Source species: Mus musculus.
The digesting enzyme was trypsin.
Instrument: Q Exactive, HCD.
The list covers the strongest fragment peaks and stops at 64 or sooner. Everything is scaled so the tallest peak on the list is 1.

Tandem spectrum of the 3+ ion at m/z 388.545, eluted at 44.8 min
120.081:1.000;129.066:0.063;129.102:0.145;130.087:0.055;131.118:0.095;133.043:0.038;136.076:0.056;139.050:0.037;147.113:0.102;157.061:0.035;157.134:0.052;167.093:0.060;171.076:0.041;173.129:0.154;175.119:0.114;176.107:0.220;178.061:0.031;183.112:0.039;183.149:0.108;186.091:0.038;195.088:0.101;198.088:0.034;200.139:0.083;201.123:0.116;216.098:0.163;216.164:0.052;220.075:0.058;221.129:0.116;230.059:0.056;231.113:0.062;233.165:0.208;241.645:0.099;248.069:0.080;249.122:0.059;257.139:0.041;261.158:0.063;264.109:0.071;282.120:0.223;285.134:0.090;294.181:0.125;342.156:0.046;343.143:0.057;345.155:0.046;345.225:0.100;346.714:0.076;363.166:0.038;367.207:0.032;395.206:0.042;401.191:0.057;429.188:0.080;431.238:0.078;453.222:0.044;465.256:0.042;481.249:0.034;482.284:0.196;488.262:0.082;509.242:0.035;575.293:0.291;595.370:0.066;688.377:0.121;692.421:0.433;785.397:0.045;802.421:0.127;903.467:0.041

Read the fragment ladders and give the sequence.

With a charge of 3+, the precursor at m/z 388.545 amounts to 1162.613 Da as a neutral molecule.

y ladder, read from the C-terminal end, beginning with water plus a proton (19.018):
y1 147.113: +128.095 = K
y2 294.181: +147.068 = F
y3 431.238: +137.057 = H
y4 488.262: +57.024 = G
y5 575.293: +87.031 = S
y6 688.377: +113.084 = L/I
y7 802.421: +114.044 = N
y8 903.467: +101.046 = T
From the final y ion to the full peptide (MH+): 260.15 = a gap that may be F + L/I (this step gives no order)

These singly charged ions give only part of the sequence: (260.15 Da)TNLSGHFK. L stands for leucine or isoleucine, which have the same mass.

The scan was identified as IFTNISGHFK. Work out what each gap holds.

260.15 Da is IF, whose residues add up to 260.152.
Total: 1162.613 Da calculated, 1162.613 Da from the precursor.

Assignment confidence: 0.99
Peak annotations: 120.08 [imm(F)], 129.10 [y(1)-H2O], 130.09 [y(1)-NH3], 147.11 [y(1)], 233.17 [a(2)], 261.16 [b(2)], 264.11 [internal-SGH-H2O], 282.12 [internal-SGH], 294.18 [y(2)], 342.16 [internal-GHF], 345.16 [internal-FTN-H2O], 363.17 [internal-FTN], 395.21 [internal-ISGH], 429.19 [internal-SGHF], 431.24 [y(3)], 488.26 [y(4)], 575.29 [y(5)], 688.38 [y(6)], 785.40 [y(7)-NH3], 802.42 [y(7)], 903.47 [y(8)]